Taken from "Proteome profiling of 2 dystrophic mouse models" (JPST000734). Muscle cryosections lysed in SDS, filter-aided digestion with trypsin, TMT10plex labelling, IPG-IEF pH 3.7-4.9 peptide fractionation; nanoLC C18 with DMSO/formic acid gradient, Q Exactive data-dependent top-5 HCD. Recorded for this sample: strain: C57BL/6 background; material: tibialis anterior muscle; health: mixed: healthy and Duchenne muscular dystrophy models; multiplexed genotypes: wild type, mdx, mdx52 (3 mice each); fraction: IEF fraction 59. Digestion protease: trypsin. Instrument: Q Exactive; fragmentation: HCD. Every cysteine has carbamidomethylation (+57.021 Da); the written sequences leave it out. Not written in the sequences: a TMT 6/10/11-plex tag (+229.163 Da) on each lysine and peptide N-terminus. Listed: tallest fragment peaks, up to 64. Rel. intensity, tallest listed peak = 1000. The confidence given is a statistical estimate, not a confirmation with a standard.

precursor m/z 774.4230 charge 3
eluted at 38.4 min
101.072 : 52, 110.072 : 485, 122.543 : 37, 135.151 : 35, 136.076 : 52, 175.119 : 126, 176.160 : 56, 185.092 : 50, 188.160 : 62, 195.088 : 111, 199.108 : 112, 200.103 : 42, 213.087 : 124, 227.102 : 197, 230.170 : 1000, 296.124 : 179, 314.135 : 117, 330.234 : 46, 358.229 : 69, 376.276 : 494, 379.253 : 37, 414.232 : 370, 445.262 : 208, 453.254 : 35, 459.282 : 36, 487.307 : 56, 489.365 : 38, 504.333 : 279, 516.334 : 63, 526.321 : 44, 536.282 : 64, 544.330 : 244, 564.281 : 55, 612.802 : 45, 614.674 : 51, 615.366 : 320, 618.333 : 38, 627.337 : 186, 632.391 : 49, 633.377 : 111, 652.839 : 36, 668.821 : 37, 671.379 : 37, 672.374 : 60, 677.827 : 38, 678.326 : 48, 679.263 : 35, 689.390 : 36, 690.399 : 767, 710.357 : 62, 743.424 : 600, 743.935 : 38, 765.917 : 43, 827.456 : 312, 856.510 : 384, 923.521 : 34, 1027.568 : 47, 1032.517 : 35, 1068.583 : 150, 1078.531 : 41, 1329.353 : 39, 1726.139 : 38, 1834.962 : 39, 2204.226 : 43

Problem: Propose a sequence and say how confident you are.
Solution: QSVAQLPDPESLHGEQK, very strong

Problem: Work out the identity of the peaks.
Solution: 101.072: imm Q; 110.072: imm H; 185.092: PD-CO internal; 195.088: HG internal; 199.108: PE-CO internal; 200.103: AQ internal; 213.087: PD internal; 227.102: PE internal; 230.170: tag ion; 296.124: PES-H2O internal; 314.135: PES internal; 330.234: a1; 358.229: b1; 376.276: y1; 414.232: y5^2; 445.262: b2; 487.307: y2-NH3; 504.333: y2; 516.334: a3; 526.321: b3-H2O; 544.330: b3; 564.281: PESLH internal; 615.366: b4; 618.333: y9-H2O^2; 627.337: y9^2; 633.377: y3; 690.399: y4; 743.424: b5; 827.456: y5; 856.510: b6; 923.521: y6-NH3; 1027.568: y7; 1068.583: b8